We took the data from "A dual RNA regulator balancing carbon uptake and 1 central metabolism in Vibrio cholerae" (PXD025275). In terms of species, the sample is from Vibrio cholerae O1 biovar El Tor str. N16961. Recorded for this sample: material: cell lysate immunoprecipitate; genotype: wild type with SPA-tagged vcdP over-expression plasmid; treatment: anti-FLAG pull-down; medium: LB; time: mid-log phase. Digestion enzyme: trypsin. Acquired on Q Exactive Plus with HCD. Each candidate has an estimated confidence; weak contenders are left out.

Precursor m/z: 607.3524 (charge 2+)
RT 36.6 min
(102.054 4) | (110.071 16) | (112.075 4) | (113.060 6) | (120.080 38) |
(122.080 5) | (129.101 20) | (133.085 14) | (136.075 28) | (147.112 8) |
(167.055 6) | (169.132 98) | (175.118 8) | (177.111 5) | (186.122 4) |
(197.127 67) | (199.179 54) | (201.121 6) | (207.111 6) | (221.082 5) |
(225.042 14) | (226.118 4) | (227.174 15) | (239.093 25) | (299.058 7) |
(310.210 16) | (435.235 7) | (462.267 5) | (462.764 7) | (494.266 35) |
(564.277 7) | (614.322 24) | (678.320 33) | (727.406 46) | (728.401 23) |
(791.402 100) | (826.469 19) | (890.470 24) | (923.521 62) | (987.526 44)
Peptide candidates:
1) LLPVLNELM[Oxidation]R (99%)
Mods: oxidation on M9 | Precursor mass error: +0.2 ppm | Share of listed intensity explained: 55% | Cleavages seen: 7 of 9 | Source protein: 23S rRNA (guanosine-2'-O-)-methyltransferase RlmB (rlmB, Q9KNY2) | Measured neutral mass: 1212.690 Da | Residues whose order the peaks leave open: L8-M9
Fragment matches:
- imm E, 102.05
- y1, 175.12
- a2, 199.18
- b2, 227.17
- internal LPV, 310.21
- y3, 435.24
- y8-CH4SO++, 462.27
- y8++, 494.27
- y4, 564.28
- y5-CH4SO, 614.32
- y5, 678.32
- y6-CH4SO, 727.41
- y6, 791.40
- y7-CH4SO, 826.47
- y7, 890.47
- y8-CH4SO, 923.52
- y8, 987.53